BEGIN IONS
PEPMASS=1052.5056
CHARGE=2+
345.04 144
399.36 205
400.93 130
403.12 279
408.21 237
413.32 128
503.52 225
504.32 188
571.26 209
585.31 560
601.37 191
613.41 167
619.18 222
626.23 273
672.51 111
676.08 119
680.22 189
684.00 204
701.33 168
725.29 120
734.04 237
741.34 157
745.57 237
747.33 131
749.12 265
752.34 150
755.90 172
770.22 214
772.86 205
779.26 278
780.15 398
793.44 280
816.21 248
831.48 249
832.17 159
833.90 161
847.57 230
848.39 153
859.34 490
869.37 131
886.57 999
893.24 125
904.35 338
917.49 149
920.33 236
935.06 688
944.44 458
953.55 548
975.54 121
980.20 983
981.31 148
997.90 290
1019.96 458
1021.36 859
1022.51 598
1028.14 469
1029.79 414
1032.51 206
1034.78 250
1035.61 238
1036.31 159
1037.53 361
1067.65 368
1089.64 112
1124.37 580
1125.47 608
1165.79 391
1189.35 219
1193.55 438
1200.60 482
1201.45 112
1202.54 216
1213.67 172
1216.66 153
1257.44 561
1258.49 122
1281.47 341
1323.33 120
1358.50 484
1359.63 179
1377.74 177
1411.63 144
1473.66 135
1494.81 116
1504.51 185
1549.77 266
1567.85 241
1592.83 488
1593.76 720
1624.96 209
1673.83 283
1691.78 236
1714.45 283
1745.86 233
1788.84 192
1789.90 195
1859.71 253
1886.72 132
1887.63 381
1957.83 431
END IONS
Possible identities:
1. ADLIVYATGYGSM(ox)NEWVAK (prob. 99%)
Calculated mass: 2102.9983 Da
Mass error: -0.8 ppm
Explained intensity: 25%
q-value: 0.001
Source protein: Flavin-containing monooxygenase (KP509_34G041100, A0A8T2QKK6)
Protein positions: 491-509
Interpreted peaks:
893.24 → y7
980.20 → y8 +S
1037.53 → y9 +G
1200.60 → y10 +Y
1257.44 → y11 +G
1358.50 → y12 +T
1592.83 → y14 +YA
1691.78 → y15 +V
413.32 → b4
847.57 → b8
904.35 → b9 +G
1067.65 → b10 +Y
1124.37 → b11 +G
1886.72 → b17
1957.83 → b18 +A
1411.63 → y13-H2O
1193.55 → b12-H2O
848.39 → b8+i
981.31 → y8+i
1201.45 → y10+i
1258.49 → y11+i
1359.63 → y12+i

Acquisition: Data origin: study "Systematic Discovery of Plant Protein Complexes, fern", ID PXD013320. This sample is of Ceratopteris richardii origin. Sample details: run type: fraction series; material: frond extract; extract: native extract, size exclusion chromatography. The proteins were cleaved with trypsin. Measurements were performed with Orbitrap Fusion as the instrument. Expect fragment mass errors of up to 0.5 m/z.